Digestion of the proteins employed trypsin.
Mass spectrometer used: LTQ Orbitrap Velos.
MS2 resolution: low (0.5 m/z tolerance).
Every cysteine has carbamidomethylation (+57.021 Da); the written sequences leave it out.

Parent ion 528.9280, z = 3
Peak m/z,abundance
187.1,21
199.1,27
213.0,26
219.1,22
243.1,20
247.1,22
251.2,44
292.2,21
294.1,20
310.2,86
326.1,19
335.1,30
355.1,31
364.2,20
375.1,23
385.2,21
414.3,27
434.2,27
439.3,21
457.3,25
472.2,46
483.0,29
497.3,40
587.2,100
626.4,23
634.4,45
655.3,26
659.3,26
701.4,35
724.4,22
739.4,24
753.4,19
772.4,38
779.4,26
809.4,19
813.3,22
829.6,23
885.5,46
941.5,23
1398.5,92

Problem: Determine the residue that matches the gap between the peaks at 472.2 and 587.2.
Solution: The residue mass of aspartate (D) is 115.0, which matches the gap of 115.0.

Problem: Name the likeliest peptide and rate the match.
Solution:
1. HLTYQELIDHCR (99%)

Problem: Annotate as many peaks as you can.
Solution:
251.2 b2
294.1 y4(2+)
335.1 y2
434.2 b7-H2O(2+)
472.2 y3
497.3 b4-H2O
587.2 y4
659.3 y10-NH3(2+) or y10-H2O(2+)
724.4 y11(2+)
772.4 b6
813.3 y6
885.5 b7